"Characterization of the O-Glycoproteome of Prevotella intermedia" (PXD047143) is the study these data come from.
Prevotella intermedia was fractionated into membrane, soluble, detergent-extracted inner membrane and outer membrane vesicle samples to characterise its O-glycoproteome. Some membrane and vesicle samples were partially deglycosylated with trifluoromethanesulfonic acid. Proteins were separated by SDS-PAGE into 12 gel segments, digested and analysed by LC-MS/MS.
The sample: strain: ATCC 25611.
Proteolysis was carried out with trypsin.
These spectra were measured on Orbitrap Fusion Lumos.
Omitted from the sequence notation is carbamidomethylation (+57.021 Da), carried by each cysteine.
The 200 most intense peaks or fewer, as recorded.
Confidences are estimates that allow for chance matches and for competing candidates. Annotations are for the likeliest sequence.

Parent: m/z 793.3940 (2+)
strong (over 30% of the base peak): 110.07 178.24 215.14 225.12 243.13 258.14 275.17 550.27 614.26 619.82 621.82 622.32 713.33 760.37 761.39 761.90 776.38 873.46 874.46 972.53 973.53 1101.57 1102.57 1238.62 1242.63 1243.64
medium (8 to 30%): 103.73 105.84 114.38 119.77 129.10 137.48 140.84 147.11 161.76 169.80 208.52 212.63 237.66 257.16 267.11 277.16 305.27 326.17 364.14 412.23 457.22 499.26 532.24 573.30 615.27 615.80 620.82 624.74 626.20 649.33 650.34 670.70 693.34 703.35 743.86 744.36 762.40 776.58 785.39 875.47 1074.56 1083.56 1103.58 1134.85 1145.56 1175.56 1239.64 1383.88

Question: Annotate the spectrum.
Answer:
ion	m/z
y9	972.53
y7	760.37
y8	873.46
b5	614.26
Imm-H	110.07
y10	1101.57
y10+i	1102.57
y9+i	973.53
y11	1238.62
y8+i	874.46
y2-NH3	258.14
b6	713.33
b5-CH4SO	550.27
y11(2+)	619.82
y2	275.17
y11+i	1239.64
y13(2+)	743.86
y4	499.26
y1-H2O	129.10
y12(2+)	693.34
y10+2i	1103.58
y6	703.35
b5+i	615.27
b6-CH4SO	649.33
y3	412.23
y2-H2O	257.16
y8+2i	875.47
y13(2+)+i	744.36
y1	147.11
y10-H2O	1083.56

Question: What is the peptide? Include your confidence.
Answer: VTM(+15.99)HEVIGGFSHQK (near certain)

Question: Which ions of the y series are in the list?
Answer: y1, y2, y3, y4, y6, y7, y8, y9, y10, y11, y12 and y13.